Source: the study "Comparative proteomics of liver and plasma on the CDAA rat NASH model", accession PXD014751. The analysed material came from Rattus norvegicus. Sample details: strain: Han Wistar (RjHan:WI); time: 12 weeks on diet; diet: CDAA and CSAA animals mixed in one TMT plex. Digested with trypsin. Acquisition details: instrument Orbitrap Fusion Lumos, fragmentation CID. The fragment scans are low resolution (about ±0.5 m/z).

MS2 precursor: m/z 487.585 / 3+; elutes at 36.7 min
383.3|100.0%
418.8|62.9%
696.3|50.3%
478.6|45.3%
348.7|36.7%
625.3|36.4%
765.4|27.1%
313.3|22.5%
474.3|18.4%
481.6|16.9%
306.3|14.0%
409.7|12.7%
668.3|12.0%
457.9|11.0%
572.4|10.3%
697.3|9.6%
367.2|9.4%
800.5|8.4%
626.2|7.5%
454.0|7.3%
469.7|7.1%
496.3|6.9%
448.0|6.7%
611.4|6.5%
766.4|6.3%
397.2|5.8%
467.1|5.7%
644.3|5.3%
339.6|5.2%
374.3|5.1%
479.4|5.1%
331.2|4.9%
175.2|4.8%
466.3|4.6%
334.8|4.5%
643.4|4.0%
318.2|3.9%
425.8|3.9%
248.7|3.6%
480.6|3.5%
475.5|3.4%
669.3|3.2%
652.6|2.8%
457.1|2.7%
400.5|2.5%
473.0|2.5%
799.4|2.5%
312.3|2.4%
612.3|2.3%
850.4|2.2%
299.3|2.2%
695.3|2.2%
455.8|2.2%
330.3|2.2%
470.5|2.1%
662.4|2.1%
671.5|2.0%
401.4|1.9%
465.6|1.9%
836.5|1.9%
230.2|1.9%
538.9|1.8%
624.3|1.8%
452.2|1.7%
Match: (tmt)-HEEAPGHRPTT, high, 99%
Modifications: a TMT 6/10/11-plex tag on the N-terminus
Formula: C59[13C]4H98N19[15N]O20
Calculated monoisotopic mass: 1459.7371 Da
Share of listed intensity explained: 74%
Cleavages seen: 9 of 10
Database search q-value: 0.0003
Source protein: Cysteine and glycine-rich protein 1 (Csrp1, P47875)
Taxon: Rattus norvegicus
Measured neutral mass: 1459.733 Da
Specificity: one end was not made by the enzyme
Explained peaks: 306.3: y5++, 313.3: b3++, 318.2: y3, 334.8: y6++, 348.7: b4++, 367.2: b1, 383.3: y7++, 397.2: b5++, 409.7: y8-H2O++, 418.8: y8++, 425.8: b6++, 474.3: y4, 475.5: y4 iso1, 481.6: prec-H2O+++, 496.3: b2, 572.4: b8++, 611.4: y5, 612.3: y5 iso1, 625.3: b3, 626.2: b3 iso1, 668.3: y6, 669.3: y6 iso1, 671.5: b10++, 696.3: b4, 697.3: b4 iso1, 765.4: y7, 766.4: y7 iso1, 836.5: y8, 850.4: b6